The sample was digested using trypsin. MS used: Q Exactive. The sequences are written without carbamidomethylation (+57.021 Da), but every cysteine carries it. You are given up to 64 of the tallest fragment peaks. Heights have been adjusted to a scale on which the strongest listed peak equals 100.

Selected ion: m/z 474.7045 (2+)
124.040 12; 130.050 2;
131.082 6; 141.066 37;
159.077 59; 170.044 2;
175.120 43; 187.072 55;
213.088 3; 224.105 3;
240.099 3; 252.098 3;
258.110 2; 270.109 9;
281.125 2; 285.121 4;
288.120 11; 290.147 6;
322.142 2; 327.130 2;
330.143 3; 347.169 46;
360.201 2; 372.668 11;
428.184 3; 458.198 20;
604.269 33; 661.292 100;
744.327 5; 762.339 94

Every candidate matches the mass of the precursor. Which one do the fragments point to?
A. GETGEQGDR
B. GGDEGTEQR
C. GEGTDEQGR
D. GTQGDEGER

A, namely GETGEQGDR. Matching b and y ions: 8 for A, 1 for B, 5 for C and 2 for D.

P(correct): 99%
Ion assignments:
175.120  y1
290.147  y2
347.169  y3
604.269  y5
661.292  y6
762.339  y7
187.072  b2
288.120  b3
330.143  y3-NH3
458.198  y4-NH3
322.142  y6-H2O++
744.327  y7-H2O
372.668  y7-H2O++
270.109  b3-H2O
327.130  b4-H2O
159.077  a2
240.099  internal EQ-H2O
258.110  internal EQ